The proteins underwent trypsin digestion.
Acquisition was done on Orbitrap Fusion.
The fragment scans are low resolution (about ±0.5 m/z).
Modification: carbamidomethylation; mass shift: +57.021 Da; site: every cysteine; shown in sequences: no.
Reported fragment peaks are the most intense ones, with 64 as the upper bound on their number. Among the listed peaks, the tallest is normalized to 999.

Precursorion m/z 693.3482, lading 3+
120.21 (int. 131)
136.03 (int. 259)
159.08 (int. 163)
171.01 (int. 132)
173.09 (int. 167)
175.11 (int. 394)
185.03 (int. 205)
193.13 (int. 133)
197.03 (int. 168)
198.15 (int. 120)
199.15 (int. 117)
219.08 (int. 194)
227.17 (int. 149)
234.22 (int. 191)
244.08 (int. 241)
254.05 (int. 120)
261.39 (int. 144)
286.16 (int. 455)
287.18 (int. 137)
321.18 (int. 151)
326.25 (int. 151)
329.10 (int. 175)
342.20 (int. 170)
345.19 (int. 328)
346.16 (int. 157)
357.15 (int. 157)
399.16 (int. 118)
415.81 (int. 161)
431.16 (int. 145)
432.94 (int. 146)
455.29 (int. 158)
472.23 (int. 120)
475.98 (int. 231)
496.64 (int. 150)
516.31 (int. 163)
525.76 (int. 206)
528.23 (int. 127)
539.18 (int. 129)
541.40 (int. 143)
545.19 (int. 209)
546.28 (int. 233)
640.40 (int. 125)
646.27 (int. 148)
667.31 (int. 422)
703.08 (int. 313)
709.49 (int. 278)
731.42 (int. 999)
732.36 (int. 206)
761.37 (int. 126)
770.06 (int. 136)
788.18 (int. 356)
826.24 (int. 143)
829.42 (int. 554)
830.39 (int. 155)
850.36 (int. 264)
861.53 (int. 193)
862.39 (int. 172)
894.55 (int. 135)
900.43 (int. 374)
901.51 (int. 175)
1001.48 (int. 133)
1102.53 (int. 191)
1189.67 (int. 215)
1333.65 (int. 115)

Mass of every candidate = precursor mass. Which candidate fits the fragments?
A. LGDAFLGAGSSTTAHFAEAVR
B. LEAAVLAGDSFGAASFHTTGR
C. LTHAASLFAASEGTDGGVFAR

Which one? A, LGDAFLGAGSSTTAHFAEAVR. The matched b and y ions number 18 for A, 2 for B and 2 for C.

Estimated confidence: firm, 99%
Marked peaks:
171.01 b2
173.09 y3++
175.11 y1
286.16 b3
345.19 y3
357.15 b4
525.76 y16+++
528.23 y5-NH3
539.18 b12++
545.19 y5
667.31 y13++
703.08 y14++
731.42 y15++
788.18 y16++
829.42 y7
830.39 y7 13C
861.53 y17++
900.43 y8
901.51 y8 13C
1001.48 y9
1102.53 y10
1189.67 y11
1333.65 y13